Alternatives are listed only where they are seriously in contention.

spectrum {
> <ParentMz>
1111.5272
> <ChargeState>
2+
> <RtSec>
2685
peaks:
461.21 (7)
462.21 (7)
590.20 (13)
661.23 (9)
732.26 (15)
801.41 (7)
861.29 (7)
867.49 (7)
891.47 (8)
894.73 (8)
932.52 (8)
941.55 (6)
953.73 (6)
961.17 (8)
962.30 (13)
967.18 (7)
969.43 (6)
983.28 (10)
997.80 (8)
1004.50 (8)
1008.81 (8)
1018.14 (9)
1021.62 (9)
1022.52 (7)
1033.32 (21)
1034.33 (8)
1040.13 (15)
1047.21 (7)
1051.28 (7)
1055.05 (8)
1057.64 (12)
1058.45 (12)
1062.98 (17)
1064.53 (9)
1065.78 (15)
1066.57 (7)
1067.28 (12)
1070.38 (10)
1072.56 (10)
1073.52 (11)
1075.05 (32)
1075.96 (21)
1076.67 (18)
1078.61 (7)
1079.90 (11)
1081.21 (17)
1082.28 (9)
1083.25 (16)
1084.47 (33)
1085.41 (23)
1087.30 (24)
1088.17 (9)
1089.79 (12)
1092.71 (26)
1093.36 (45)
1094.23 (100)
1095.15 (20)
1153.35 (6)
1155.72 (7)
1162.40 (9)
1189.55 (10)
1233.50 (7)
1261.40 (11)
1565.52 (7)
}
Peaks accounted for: 461.21 -> y4, 590.20 -> y5, 661.23 -> y6, 732.26 -> y7, 861.29 -> y8, 962.30 -> y9, 1033.32 -> y10, 1162.40 -> y11, 1233.50 -> y12, 1565.52 -> y16, 891.47 -> y18++, 1047.21 -> y21++, 801.41 -> b8, 1189.55 -> b12, 1034.33 -> y10 M+1
Peptide: EVLVTDGSSTAEATEAAEATNR 0.90
Modified residues: none | Formula: C89H148N26O40 | Mass error: +2.4 ppm | Intensity explained: 17% | Backbone bonds with an ion: 13 of 21 | Precursor neutral mass: 2221.040 Da | Residues whose order the peaks leave open: V2-V4, T5-D6, G7-S8, S9-T10, A19-R22

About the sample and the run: Cleaved with trypsin. The data were collected using CID fragmentation. Fragment masses are of low resolution, good to about 0.5 m/z.